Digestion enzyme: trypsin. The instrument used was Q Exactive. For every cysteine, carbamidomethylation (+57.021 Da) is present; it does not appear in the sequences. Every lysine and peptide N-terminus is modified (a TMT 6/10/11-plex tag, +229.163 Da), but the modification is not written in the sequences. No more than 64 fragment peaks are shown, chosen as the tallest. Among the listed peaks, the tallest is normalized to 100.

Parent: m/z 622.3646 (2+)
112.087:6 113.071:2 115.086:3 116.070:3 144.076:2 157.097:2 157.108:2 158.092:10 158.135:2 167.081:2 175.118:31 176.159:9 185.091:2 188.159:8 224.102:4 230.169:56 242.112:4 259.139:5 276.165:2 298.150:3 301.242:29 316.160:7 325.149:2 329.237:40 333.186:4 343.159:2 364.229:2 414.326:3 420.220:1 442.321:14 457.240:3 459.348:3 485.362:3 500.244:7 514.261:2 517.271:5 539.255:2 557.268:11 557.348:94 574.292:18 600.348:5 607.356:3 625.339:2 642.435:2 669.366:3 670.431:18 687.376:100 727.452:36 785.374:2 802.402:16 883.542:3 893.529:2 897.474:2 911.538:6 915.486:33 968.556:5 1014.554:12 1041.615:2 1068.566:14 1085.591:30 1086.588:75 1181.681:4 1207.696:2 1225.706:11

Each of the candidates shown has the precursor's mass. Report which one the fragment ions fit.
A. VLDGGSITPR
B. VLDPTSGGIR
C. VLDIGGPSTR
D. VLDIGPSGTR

Best fit: D
Per candidate, the matched b and y ions number 7 for A, 7 for B, 14 for C and 17 for D.

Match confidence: near certain, 99%
Fragment assignments:
112.087 → imm R-NH3
157.097 → PS-CO internal
157.108 → y1-H2O+
158.092 → y1-NH3+
167.081 → PS-H2O internal
175.118 → y1+
185.091 → PS internal
224.102 → GPS-H2O internal
230.169 → whole tag
242.112 → GPS internal
259.139 → y5++
276.165 → y2+
301.242 → a1+
316.160 → y3-NH3+
329.237 → b1+
333.186 → y3+
343.159 → PSGT internal
414.326 → a2+
420.220 → y4+
442.321 → b2+
500.244 → y5-NH3+
517.271 → y5+
557.268 → y6-NH3+
557.348 → b3+
574.292 → y6+
642.435 → a4+
669.366 → y7-H2O+
670.431 → b4+
687.376 → y7+
727.452 → b5+
785.374 → y8-NH3+
802.402 → y8+
883.542 → a7+
893.529 → b7-H2O+
897.474 → y9-H2O+
911.538 → b7+
915.486 → y9+
968.556 → b8+